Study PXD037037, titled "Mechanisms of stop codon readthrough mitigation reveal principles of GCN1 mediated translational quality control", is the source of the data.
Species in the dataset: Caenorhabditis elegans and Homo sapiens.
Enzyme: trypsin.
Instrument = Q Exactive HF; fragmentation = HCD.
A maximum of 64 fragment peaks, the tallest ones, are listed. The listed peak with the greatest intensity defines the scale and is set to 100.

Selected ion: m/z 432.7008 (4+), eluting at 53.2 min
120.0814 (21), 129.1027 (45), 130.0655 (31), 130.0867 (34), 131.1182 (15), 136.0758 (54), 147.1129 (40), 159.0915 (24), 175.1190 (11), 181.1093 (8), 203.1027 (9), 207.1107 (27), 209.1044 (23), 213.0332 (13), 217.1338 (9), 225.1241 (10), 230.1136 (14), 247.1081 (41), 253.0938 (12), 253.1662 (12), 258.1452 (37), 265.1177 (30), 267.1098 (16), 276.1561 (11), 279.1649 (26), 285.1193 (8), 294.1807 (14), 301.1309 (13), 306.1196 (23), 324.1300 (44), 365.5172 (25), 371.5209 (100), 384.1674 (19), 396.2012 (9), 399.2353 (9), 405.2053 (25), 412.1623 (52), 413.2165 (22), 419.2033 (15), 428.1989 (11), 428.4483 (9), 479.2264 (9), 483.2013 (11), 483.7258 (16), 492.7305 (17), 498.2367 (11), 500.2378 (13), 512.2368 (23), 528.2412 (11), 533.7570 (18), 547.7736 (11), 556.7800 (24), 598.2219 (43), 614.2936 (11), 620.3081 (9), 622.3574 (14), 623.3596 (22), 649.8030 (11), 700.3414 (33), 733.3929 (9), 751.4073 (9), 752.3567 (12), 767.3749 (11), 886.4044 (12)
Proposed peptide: EYHADIREWDHEK [0.99]
Modified residues: none
Elemental formula: C76H106N22O25
Monoisotopic mass: 1726.7699 Da
Mass error: +2.4 ppm
Share of listed intensity explained: 60%
Taxon: Caenorhabditis elegans
Precursor neutral mass: 1726.774 Da
Marked peaks:
| m/z | ion |
|---|---|
| 129.1027 | y1-H2O |
| 130.0655 | y2-NH3++ |
| 130.0867 | y1-NH3 |
| 136.0758 | imm(Y) |
| 147.1129 | y1 |
| 159.0915 | imm(W) |
| 181.1093 | internal HA-CO |
| 207.1107 | y3++ |
| 209.1044 | internal HA |
| 253.0938 | internal DH |
| 258.1452 | y2-H2O |
| 265.1177 | a2 |
| 267.1098 | internal HE |
| 276.1561 | y2 |
| 301.1309 | internal YH |
| 324.1300 | internal HAD |
| 371.5209 | y8+++ |
| 399.2353 | internal IRE |
| 412.1623 | b3-H2O |
| 413.2165 | y3 |
| 428.1989 | precursor-H2O++++ |
| 428.4483 | precursor-NH3++++ |
| 479.2264 | y11+++ |
| 483.2013 | b4-H2O |
| 500.2378 | y7++ |
| 528.2412 | y4 |
| 547.7736 | y8-H2O++ |
| 556.7800 | y8++ |
| 598.2219 | b5-H2O |
| 614.2936 | y9++ |
| 649.8030 | y10++ |